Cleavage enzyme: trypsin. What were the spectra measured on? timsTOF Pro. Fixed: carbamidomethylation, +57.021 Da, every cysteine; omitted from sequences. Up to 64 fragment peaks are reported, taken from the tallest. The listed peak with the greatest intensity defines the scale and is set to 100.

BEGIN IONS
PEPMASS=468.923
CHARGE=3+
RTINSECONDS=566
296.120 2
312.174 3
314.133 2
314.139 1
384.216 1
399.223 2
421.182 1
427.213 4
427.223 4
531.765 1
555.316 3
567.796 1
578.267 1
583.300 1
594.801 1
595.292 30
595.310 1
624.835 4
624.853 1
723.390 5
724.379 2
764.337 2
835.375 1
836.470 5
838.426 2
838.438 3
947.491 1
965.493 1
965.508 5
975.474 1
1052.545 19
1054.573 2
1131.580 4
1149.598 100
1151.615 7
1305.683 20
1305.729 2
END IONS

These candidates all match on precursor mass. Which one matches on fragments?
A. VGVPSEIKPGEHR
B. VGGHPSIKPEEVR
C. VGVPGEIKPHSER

Selected: A, VGVPSEIKPGEHR.

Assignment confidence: high
Fragment annotation: 312.174 [y2] | 595.292 [y5] | 723.390 [y6] | 836.470 [y7] | 965.508 [y8] | 1052.545 [y9] | 1149.598 [y10] | 624.835 [y11++] | 1305.683 [y12] | 578.267 [y5-NH3] | 947.491 [y8-H2O] | 1131.580 [y10-H2O] | 296.120 [int(PSE-H2O)] | 314.133 [int(PSE)] | 421.182 [int(PGEH)] | 427.213 [int(PSEI)]